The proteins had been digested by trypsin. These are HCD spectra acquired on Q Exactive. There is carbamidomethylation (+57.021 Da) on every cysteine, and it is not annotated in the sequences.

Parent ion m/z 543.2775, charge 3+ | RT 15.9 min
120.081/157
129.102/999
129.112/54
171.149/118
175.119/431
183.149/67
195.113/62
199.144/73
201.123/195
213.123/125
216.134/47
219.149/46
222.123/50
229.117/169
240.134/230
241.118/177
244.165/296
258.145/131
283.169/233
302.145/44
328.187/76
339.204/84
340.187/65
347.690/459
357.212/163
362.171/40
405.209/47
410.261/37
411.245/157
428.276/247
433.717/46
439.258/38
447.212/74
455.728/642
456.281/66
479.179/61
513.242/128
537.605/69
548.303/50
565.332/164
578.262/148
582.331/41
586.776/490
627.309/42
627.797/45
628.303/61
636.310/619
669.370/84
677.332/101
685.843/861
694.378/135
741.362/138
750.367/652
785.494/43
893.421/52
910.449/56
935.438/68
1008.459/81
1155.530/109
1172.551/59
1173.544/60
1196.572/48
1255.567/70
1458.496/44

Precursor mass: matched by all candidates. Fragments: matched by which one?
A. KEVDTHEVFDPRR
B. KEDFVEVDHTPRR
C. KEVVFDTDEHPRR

Answer: C
Compare the matched b and y ions: 7 for A, 5 for B and 18 for C.

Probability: 99%
Assignments:
120.08 imm F
129.11 imm R
171.15 internal VV-CO
175.12 y1
199.14 internal VV
201.12 internal EV-CO
229.12 internal EV
240.13 b2-H2O
241.12 b2-NH3
258.15 b2
283.17 y4^2
328.19 internal EVV
339.20 b3-H2O
340.19 b3-NH3
347.69 y5^2
357.21 b3
362.17 internal VFD
405.21 y6^2
410.26 y3-H2O
411.25 y3-NH3
428.28 y3
439.26 b4-NH3
447.21 y7-NH3^2
455.73 y7^2
456.28 b4
479.18 internal FDTD
513.24 y8^2
537.61 prec-NH3^3
548.30 y4-NH3
565.33 y4
578.26 y9-NH3^2
586.78 y9^2
627.31 y10-H2O^2
627.80 y10-NH3^2
628.30 y10-NH3^2 M+1
636.31 y10^2
677.33 y11-NH3^2
685.84 y11^2
694.38 y5
741.36 y12-H2O^2
750.37 y12^2
893.42 y7-NH3
910.45 y7
1172.55 y9
1173.54 y9 M+1